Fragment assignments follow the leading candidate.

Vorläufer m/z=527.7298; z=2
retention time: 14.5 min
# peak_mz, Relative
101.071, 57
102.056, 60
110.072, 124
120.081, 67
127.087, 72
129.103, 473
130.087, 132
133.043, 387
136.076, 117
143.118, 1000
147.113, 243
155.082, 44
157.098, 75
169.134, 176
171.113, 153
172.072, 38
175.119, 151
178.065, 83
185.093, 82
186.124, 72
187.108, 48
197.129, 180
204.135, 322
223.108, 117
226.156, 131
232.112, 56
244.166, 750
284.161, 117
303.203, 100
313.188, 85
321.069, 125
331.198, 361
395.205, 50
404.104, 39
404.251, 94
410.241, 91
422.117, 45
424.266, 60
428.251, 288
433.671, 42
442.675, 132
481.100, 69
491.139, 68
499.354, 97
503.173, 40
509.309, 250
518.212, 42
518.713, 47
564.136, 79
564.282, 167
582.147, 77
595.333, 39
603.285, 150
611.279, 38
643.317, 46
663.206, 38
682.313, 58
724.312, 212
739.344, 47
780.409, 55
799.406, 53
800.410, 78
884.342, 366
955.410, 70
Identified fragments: 147.113 is y1 +K; 204.135 is y2 +G; 303.203 is y3 +V; 404.251 is y4 +T; 564.282 is y5 +C[Carbamidomethyl]; 724.312 is y6 +C[Carbamidomethyl]; 884.342 is y7 +C[Carbamidomethyl]; 442.675 is y7(2+); 171.113 is b2 +GI; 129.103 is y1-H2O; 130.087 is y1-NH3; 186.124 is y2-H2O; 187.108 is y2-NH3; 433.671 is y7-H2O(2+); 143.118 is a2; 404.104 is int C[Carbamidomethyl]C[Carbamidomethyl]T-H2O; 422.117 is int C[Carbamidomethyl]C[Carbamidomethyl]T; 481.100 is int C[Carbamidomethyl]C[Carbamidomethyl]C[Carbamidomethyl]; 582.147 is int C[Carbamidomethyl]C[Carbamidomethyl]C[Carbamidomethyl]T; 133.043 is immonium C(cam)
Matches: {"GIC[Carbamidomethyl]C[Carbamidomethyl]C[Carbamidomethyl]TVGK": 0.99}
Molecular formula: C40H71N13O14S3
Monoisotopic mass: 1053.4406 Da
Error: +4.3 ppm
Explained intensity: 46%
Protein match: Fibrillin-2-like (LOC116300762, A0A6P8IFT4)
Location: 1533-1541
Another precursor seems to contribute: RGPIGNQGPVGANGER/3 at m/z 526.94, with 175.119 is y1; 424.266 is b4; 595.333 is b6; 603.285 is y6; 780.409 is b8; 799.406 is y8

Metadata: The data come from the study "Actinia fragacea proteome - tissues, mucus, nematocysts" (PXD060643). Taxonomy: Actinia fragacea. Sample details: extract: SDT buffer protein extract, trypsin digest. Cleavage enzyme: trypsin. Run on Q Exactive HF, fragmented with HCD.